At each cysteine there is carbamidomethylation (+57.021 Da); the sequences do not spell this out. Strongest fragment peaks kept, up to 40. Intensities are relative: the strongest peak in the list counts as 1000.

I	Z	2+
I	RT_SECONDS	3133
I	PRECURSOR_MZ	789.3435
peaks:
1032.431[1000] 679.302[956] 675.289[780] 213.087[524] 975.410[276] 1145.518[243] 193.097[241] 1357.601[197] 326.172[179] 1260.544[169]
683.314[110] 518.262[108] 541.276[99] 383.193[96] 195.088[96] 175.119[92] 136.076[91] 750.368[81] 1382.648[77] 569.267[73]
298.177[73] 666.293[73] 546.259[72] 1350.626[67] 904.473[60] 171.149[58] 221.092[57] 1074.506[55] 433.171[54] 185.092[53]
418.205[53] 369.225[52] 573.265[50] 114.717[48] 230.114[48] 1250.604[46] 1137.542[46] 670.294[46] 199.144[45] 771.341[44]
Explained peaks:
175.12 y1 +R
418.21 y4 +GGE
675.29 y6 +PC
975.41 y8 +WN
1032.43 y9 +G
1145.52 y10 +I
573.27 y10(2+)
1260.54 y11 +D
1357.60 y12 +P
679.30 y12(2+)
221.09 b2 +GY
433.17 b4 +PD
546.26 b5 +I
670.29 y12-H2O(2+)
771.34 b7-H2O
193.10 a2
518.26 a5
185.09 int PD-CO
213.09 int PD
326.17 int PDI
383.19 int PDIG
683.31 int PDIGWN
136.08 immonium Y
Peptide matches:
  GYPDIGWNPCGGER (prob. 99%)
Modified residues: only the fixed ones | Elemental formula: C68H96N20O22S | Calculated mass: 1576.6729 Da | Error: -0.3 ppm | Share of listed intensity explained: 83% | Source protein: Ryanodine receptor 1 (Ryr1, E9PZQ0) | Position in protein: 2318-2331 | Residues whose order the peaks leave open: G1-Y2, W7-N8, P9-C10, G11-E13

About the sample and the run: The sample comes from Mus musculus. The sample: material: primary myoblasts; genotype: floxed control (Tnf flox); time: 2 days differentiation; extract: nuclear protein fraction. Peptides were produced with trypsin as the protease. For these measurements the instrument was Orbitrap Exploris 480 and fragmentation was done by HCD.